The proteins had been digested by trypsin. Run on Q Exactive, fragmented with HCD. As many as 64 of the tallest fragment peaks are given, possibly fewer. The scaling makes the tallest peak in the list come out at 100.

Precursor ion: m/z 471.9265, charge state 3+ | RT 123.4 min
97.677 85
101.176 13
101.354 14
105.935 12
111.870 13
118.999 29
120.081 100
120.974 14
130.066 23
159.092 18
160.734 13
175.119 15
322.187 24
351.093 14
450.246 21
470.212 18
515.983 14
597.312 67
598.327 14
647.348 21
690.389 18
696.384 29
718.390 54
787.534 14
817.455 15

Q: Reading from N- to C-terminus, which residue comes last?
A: The residue is arginine (R).

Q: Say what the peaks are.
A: Imm-F = 120.081; y(1) = 175.119; y(2) = 322.187; y(3) = 450.246; y(4) = 597.312; b(5) = 647.348; a(6) = 690.389; y(5) = 696.384; b(6) = 718.390; b(7) = 817.455

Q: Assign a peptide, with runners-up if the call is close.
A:
1. TFRELAVFQFR, confident, 99%

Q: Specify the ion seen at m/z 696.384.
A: m/z 696.384, ion y(5), the last 5 residues (VFQFR), charge 1+.

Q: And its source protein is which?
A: Uncharacterized protein (LtaPh_2409100, A0A640KI98, Leishmania tarentolae), residues 651 to 661 (shared; other genes: 4).

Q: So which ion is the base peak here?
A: Ion: Imm-F. m/z: 120.081. Corresponds to the immonium ion of phenylalanine.

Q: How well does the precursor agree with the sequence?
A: The mass error is +0.8 ppm, as the calculated m/z is 471.9261.